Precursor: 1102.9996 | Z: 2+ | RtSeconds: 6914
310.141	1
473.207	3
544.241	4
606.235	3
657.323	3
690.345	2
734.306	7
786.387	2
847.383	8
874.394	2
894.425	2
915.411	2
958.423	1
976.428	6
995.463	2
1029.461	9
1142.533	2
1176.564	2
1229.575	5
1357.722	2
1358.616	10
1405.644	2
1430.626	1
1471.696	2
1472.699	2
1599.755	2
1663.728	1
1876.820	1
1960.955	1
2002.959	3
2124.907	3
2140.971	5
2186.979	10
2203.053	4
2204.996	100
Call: TDLEM[+15.9949]QIESLNEELAYM[+31.9898]K [high]
Mods: oxidation on M5 and dioxidation on M17
Precursor error: -0.8 ppm
Matched intensity: 80%
Precursor neutral mass: 2203.985 Da
Residues whose order the peaks leave open: T1-M5, M17-K18
Fragment matches:
310.141 → y2
473.207 → y3
544.241 → y4
657.323 → y5
915.411 → y7
1029.461 → y8
1142.533 → y9
1229.575 → y10
1358.616 → y11
1471.696 → y12
1599.755 → y13
606.235 → b5
734.306 → b6
847.383 → b7
976.428 → b8
1176.564 → b10
958.423 → b8-H2O
2204.996 → precursor
1472.699 → y12 13C

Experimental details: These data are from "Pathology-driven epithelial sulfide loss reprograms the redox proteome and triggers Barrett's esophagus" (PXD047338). The analysed material came from Homo sapiens. Experimental condition: material: esophageal biopsy. Protease for the digest: trypsin. The instrument in this experiment was timsTOF Pro 2.